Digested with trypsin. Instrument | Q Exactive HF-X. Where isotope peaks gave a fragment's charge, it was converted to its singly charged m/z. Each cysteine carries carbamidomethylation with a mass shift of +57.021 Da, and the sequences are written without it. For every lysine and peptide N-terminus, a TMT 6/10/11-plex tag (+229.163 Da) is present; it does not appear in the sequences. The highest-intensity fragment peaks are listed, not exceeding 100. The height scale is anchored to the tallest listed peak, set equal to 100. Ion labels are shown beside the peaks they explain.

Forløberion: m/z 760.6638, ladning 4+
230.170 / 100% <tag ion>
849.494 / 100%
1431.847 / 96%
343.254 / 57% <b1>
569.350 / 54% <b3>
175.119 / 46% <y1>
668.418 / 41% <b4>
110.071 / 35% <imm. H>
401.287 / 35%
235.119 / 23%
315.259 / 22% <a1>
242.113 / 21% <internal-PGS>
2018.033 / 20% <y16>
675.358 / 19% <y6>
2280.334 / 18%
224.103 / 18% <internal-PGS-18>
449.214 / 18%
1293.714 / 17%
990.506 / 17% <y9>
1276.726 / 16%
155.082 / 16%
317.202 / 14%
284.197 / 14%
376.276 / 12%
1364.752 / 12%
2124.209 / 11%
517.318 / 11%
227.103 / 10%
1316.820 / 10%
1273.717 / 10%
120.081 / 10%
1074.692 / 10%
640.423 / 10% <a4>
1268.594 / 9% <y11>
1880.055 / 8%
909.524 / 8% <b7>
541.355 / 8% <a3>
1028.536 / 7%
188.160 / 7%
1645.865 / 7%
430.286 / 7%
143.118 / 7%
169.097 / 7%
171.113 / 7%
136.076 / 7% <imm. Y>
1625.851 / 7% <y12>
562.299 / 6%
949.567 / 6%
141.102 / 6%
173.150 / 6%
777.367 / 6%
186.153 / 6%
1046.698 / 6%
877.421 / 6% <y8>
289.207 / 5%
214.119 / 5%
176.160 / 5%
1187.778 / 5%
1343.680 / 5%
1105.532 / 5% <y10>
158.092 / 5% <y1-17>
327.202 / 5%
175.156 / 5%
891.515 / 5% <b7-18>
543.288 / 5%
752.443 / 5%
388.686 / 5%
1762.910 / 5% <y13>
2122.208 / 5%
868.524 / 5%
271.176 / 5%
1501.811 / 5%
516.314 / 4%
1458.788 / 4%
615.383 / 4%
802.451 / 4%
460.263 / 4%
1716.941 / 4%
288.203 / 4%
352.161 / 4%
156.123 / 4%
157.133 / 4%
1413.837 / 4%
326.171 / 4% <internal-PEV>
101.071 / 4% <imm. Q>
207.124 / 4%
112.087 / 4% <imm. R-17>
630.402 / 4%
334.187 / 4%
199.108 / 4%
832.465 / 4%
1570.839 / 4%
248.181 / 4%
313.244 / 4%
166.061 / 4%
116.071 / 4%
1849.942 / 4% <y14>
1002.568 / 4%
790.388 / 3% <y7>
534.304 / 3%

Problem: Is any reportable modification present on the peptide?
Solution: No, nothing to report.

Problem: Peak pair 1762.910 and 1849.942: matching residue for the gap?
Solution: Peak-to-peak difference 87.032; matches serine (S), residue mass 87.032.

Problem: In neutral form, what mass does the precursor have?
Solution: First m/z − 1.00728, then × 4: 3038.626 Da.

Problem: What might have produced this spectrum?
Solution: IPEVPGSLPASHKYDLSDMQAVAR
Probability: 99%

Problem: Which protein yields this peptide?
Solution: Beta-1,3-galactosyl-O-glycosyl-glycoprotein beta-1,6-N-acetylglucosaminyltransferase (GCNT1, Q02742), residues 329 to 352.

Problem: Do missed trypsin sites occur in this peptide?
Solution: 1, on the C-terminal side of K13.

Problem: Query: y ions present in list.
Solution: y1, y6, y7, y8, y9, y10, y11, y12, y13, y14 and y16.

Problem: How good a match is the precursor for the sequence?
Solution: The deviation from the calculated m/z of 760.6639 is -0.1 ppm.